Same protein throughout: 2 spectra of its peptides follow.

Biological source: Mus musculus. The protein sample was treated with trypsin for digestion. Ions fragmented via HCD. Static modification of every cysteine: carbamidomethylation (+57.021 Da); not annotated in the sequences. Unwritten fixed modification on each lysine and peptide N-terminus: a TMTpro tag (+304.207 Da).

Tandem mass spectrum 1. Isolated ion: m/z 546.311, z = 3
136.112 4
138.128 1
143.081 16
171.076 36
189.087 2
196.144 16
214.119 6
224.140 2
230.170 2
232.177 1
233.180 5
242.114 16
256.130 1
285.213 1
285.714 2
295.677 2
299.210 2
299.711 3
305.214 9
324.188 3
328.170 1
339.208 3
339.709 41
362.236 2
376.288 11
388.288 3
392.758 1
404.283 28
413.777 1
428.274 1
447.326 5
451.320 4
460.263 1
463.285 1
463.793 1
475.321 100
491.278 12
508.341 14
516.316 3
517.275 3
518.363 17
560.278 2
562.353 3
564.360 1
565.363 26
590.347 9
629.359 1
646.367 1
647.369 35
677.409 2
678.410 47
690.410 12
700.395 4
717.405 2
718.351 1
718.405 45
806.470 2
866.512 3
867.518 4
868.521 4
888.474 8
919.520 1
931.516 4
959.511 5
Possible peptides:
  GEVGAP(+15.99)GAP(+15.99)GGK | probable
Peak labels:
451.32 → y1
508.34 → y2
565.36 → y3
678.41 → y4
339.71 → y4^2
806.47 → y6
919.52 → y7
460.26 → y7^2
362.24 → b1
491.28 → b2
590.35 → b3
647.37 → b4
718.41 → b5
888.47 → b7
959.51 → b8
629.36 → b4-18
700.40 → b5-18
463.29 → a2
562.35 → a3
690.41 → a5
931.52 → a8
143.08 → P(+15.99)G-28 internal
171.08 → P(+15.99)G internal
242.11 → GAP(+15.99) internal
305.21 → intact tag

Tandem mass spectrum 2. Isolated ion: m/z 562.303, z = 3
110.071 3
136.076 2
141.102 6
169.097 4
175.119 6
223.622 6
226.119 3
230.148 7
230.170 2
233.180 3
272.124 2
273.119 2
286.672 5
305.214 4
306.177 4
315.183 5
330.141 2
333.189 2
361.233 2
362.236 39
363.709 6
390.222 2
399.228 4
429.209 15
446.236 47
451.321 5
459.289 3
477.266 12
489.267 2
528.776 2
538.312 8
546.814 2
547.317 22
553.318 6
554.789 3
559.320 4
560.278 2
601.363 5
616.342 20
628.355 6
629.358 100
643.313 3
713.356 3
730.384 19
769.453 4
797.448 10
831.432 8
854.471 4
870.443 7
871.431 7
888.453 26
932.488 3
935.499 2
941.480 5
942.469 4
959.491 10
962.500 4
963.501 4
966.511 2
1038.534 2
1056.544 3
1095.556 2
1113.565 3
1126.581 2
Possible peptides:
  GPP(+15.99)GPAGTNGIP(+15.99)GTR | probable
Peak labels:
175.12 → y1
333.19 → y3
446.24 → y4
223.62 → y4^2
559.32 → y5
616.34 → y6
730.38 → y7
831.43 → y8
888.45 → y9
959.49 → y10
1056.54 → y11
528.78 → y11^2
1113.57 → y12
362.24 → b1
459.29 → b2
629.36 → b4
797.45 → b6
854.47 → b7
1126.58 → b10
429.21 → y4-17
713.36 → y7-17
870.44 → y9-18
871.43 → y9-17
941.48 → y10-18
942.47 → y10-17
1038.53 → y11-18
1095.56 → y12-18
601.36 → a4
769.45 → a6
141.10 → PA-28 internal
169.10 → PA internal
226.12 → GPA internal
272.12 → P(+15.99)GT internal
273.12 → GTN internal
330.14 → GTNG internal
305.21 → intact tag

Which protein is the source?
Collagen alpha-1(III) chain (Col3a1, P08121).

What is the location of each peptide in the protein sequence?
GPPGPAGTNGIPGTR (413-427), GEVGAPGAPGGK (662-673).

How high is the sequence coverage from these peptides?
That is 27 of 1464 residues, so 2%.